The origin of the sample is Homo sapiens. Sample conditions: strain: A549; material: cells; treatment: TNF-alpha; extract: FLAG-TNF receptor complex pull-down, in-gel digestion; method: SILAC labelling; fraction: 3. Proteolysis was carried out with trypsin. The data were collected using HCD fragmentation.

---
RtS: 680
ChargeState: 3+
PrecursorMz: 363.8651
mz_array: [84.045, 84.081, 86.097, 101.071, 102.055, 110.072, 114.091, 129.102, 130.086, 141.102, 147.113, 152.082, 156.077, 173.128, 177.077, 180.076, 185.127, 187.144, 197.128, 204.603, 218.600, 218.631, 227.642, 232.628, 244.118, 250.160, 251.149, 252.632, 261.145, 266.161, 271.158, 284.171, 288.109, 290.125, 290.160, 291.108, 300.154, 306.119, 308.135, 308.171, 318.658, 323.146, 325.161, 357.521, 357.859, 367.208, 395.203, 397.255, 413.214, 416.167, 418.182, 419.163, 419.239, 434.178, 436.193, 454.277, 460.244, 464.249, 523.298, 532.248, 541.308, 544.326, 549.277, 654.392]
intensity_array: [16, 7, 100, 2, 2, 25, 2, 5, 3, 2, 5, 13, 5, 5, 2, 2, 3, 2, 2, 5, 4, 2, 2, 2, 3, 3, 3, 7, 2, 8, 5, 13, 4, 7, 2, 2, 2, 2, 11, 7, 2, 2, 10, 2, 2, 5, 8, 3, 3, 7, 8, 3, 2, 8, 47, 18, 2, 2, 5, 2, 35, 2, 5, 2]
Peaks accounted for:
84.045  Imm-Q-NH3
84.081  Imm-K-NH3
86.097  Imm-L/I
101.071  Imm-Q
110.072  Imm-H
129.102  y1-H2O
130.086  y1-NH3
147.113  y1
152.082  a1
180.076  b1
218.600  b3++
227.642  y4++
251.149  internal-LH
266.161  y2-H2O
271.158  y5++
284.171  y2
290.125  b2-H2O
291.108  b2-NH3
308.135  b2
308.171  internal-GLH
318.658  b5++
357.859  precursor-H2O+++
395.203  internal-SGLH
397.255  y3
418.182  b3-H2O
419.163  b3-NH3
436.193  b3
454.277  y4
523.298  y5-H2O
532.248  b4-NH3
541.308  y5
549.277  b4
654.392  y6
Best match: (ac)-HQQLSGLHK (99%)
Calculated mass: 1088.5727 Da
Precursor error: +0.7 ppm
Intensity explained: 79%
Bonds covered: 8 of 8
Species: Homo sapiens
Neutral mass: 1088.573 Da